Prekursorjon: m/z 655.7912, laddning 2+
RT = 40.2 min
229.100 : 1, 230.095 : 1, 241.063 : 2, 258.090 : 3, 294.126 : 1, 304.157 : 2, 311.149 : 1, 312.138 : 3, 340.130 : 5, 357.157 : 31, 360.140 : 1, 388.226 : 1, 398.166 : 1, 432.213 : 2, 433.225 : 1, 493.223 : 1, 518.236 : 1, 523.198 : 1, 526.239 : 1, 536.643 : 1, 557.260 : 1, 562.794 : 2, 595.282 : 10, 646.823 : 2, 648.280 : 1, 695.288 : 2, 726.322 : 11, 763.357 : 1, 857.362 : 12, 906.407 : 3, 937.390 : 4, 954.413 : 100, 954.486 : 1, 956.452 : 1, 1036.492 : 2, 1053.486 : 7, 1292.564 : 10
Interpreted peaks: 304.16 = y(2), 595.28 = y(4), 726.32 = y(5), 857.36 = y(6), 954.41 = y(7), 1053.49 = y(8), 258.09 = b(2), 357.16 = b(3), 937.39 = y(7)-NH3, 518.24 = y(8)-H2O²⁺, 230.10 = a(2), 229.10 = int PM, 360.14 = int PMM
Top candidate: C[Carbamidomethyl]PVPMMYQER (confident, 99%)
Modified residues: carbamidomethylation on C1
Precursor error: +4.7 ppm
Intensity explained: 79%
Cleavages seen: 6 of 9
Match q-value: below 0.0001
Neutral mass: 1309.568 Da
Order not shown by the fragments: C1-P2, Y7-Q8, E9-R10

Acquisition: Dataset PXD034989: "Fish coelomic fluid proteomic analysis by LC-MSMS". Proteins were proteolysed with trypsin. Run on timsTOF Pro.